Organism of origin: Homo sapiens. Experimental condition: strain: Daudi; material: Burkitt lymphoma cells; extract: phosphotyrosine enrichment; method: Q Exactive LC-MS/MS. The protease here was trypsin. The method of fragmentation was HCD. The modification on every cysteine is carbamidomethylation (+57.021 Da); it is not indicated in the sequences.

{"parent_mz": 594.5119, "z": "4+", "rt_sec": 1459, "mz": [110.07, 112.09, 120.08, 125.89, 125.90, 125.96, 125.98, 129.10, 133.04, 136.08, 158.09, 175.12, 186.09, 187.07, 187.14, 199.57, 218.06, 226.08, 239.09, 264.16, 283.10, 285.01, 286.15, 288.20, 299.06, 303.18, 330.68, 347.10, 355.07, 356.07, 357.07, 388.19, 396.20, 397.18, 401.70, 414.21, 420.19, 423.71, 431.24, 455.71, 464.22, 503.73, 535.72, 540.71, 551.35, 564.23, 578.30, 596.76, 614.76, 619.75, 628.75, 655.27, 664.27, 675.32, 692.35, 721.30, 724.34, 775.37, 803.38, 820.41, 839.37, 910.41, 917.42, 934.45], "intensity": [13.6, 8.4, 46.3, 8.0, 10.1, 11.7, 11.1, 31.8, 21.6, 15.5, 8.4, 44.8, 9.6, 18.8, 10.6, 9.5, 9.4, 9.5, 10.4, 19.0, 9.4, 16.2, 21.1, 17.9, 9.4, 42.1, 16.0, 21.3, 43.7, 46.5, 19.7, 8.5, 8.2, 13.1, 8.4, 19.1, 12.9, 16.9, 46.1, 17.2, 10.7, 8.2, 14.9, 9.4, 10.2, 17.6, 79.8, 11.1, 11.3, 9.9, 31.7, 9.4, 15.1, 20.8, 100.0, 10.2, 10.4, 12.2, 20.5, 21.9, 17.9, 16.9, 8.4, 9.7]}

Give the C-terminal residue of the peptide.
The residue is arginine (R).

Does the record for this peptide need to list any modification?
Yes, this peptide carries oxidation on M5.

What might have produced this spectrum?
{"RKEYM[+15.9949]DACGEANNQNFQQR": 0.99}

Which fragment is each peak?
175.12 (y1 +R), 303.18 (y2 +Q), 431.24 (y3 +Q), 578.30 (y4 +F), 692.35 (y5 +N), 820.41 (y6 +Q), 934.45 (y7 +N), 724.34 (b5), 839.37 (b6 +D), 420.19 (b6++), 910.41 (b7 +A), 455.71 (b7++), 535.72 (b8++ +C), 564.23 (b9++ +G), 628.75 (b10++ +E), 664.27 (b11++ +A), 721.30 (b12++ +N), 158.09 (y1-NH3), 286.15 (y2-NH3), 414.21 (y3-NH3), 675.32 (y5-NH3), 803.38 (y6-NH3), 917.42 (y7-NH3), 775.37 (b6-CH4SO), 619.75 (b10-H2O++), 655.27 (b11-H2O++), 186.09 (int. AN), 187.07 (int. DA), 218.06 (int. CG), 347.10 (int. DAC), 112.09 (immonium R-NH3), 120.08 (immonium F), 133.04 (immonium C(cam)), 136.08 (immonium Y)

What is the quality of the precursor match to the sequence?
Expected m/z 594.5117; deviation +0.3 ppm.

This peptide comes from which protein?
Zinc finger CCHC domain-containing protein 8 (ZCCHC8, Q6NZY4), residues 255 to 273.